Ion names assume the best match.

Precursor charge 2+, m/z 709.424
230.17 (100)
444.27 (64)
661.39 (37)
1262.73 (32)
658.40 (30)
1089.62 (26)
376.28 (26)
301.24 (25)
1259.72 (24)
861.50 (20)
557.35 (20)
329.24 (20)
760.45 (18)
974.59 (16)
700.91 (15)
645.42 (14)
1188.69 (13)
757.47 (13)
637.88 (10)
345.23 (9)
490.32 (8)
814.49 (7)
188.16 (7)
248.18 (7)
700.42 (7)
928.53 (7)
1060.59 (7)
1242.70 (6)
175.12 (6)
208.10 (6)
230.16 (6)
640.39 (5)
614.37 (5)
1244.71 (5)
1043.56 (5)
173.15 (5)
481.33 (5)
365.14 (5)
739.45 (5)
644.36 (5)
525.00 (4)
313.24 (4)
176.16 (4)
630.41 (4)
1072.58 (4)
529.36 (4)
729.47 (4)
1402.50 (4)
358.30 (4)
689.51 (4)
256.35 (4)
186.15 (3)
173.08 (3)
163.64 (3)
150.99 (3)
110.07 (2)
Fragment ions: 230.17 -> cleaved tag | 301.24 -> a_1 | 329.24 -> b_1 | 376.28 -> y_1 | 444.27 -> b_2 | 490.32 -> y_2 | 529.36 -> a_3 | 557.35 -> b_3 | 630.41 -> a_4 | 640.39 -> b_4-H2O | 644.36 -> y_4-NH3 | 658.40 -> b_4 | 661.39 -> y_4 | 700.42 -> prec-H2O++ | 700.91 -> prec-NH3++ | 729.47 -> a_5 | 739.45 -> b_5-H2O | 757.47 -> b_5 | 760.45 -> y_5 | 814.49 -> b_6 | 861.50 -> y_6 | 928.53 -> b_7 | 974.59 -> y_7 | 1072.58 -> y_8-NH3 | 1089.62 -> y_8
Matches:
  [TMT6plex]-VDLTVGNNK[TMT6plex] (prob. 0.99)
Elemental formula: C56[13C]8H110N14[15N]2O19; Calculated monoisotopic mass: 1416.8342 Da; Share of listed intensity explained: 69%; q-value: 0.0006; Protein match: Keratin, type I cytoskeletal 9 (KRT9, P35527); Taxon: Homo sapiens; Precursor neutral mass: 1416.833 Da; Residues whose order the peaks leave open: none

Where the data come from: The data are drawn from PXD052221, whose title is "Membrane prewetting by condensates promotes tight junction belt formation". This sample is of Canis lupus familiaris origin. Experimental condition: strain: MDCK-II. Digestion of the proteins employed trypsin. Measurements were performed with Orbitrap Fusion Lumos as the instrument.